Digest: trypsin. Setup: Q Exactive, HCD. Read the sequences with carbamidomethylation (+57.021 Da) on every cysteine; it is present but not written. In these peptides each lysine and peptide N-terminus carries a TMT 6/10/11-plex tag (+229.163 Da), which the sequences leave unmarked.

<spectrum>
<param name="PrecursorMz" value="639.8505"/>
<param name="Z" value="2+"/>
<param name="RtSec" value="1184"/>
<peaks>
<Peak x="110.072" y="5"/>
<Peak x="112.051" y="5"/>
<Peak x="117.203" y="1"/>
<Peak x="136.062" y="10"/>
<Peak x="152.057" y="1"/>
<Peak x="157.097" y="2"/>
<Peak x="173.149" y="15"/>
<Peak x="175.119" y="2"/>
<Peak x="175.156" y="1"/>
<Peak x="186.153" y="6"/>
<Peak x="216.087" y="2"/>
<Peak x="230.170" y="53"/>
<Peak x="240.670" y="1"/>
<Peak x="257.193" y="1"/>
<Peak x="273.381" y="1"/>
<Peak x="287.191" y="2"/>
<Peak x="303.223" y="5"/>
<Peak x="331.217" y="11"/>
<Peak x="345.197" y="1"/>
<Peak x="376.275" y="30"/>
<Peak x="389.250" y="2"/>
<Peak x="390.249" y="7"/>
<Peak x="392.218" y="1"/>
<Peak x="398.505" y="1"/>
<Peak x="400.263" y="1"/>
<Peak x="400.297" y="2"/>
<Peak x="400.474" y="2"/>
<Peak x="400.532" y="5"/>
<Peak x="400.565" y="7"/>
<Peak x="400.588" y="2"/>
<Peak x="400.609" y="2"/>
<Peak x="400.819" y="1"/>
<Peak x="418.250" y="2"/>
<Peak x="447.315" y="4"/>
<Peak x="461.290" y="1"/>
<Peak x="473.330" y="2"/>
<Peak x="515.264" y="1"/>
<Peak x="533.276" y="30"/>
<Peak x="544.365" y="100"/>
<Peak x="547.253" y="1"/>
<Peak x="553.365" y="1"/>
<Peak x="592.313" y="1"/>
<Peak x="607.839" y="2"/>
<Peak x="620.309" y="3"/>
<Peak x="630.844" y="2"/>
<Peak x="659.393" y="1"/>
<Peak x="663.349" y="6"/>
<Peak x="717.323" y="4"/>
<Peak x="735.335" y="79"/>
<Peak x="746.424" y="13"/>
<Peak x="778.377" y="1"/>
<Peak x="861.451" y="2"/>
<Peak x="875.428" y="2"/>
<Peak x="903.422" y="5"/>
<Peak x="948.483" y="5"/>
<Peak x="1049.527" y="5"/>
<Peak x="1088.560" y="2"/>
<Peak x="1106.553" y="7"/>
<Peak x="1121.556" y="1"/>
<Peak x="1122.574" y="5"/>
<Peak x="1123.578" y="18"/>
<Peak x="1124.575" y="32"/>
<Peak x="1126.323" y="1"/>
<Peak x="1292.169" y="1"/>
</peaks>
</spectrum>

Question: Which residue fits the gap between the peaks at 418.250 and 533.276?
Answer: The peaks are 115.026 apart, matching aspartate (D) with residue mass 115.027.

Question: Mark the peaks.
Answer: 376.275 -> y1, 447.315 -> y2, 544.365 -> y3, 659.393 -> y4, 746.424 -> y5, 861.451 -> y6, 948.483 -> y7, 331.217 -> b1, 418.250 -> b2, 533.276 -> b3, 620.309 -> b4, 735.335 -> b5, 903.422 -> b7, 515.264 -> b3-H2O, 717.323 -> b5-H2O, 303.223 -> a1, 592.313 -> a4, 875.428 -> a7, 630.844 -> precursor-H2O(2+), 230.170 -> tag ion

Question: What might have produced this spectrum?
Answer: TSDSDPAK (0.99)